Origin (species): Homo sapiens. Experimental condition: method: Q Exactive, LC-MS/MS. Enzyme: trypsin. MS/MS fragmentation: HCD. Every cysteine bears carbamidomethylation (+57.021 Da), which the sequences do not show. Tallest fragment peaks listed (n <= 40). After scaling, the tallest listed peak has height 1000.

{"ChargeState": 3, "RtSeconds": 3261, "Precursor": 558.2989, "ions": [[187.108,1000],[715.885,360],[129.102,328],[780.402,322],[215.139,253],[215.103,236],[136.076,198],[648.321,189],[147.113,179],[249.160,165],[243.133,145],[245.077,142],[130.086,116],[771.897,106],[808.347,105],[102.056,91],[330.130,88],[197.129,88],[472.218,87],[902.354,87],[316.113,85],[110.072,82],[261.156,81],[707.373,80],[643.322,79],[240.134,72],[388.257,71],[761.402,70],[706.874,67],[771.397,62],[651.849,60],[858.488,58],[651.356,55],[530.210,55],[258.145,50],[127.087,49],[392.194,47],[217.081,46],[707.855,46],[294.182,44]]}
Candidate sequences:
- LEEENRSLKADLQK (prob. 90%)
Theoretical neutral mass: 1671.8792 Da; Cleavages seen: 5 of 13; Organism: Homo sapiens; Neutral mass: 1671.875 Da; Order taken from the database: E4-D11, L12-Q13
Ions assigned: 715.885 y12++, 129.102 y1-H2O, 780.402 y13++, 215.139 a2, 147.113 y1, 243.133 b2, 130.086 y1-NH3, 771.897 y13-NH3++, 102.056 E immonium, 707.373 y12-NH3++, 643.322 b11++, 388.257 y3, 706.874 y12-H2O++, 771.397 y13-H2O++, 651.356 y11++, 258.145 y2-NH3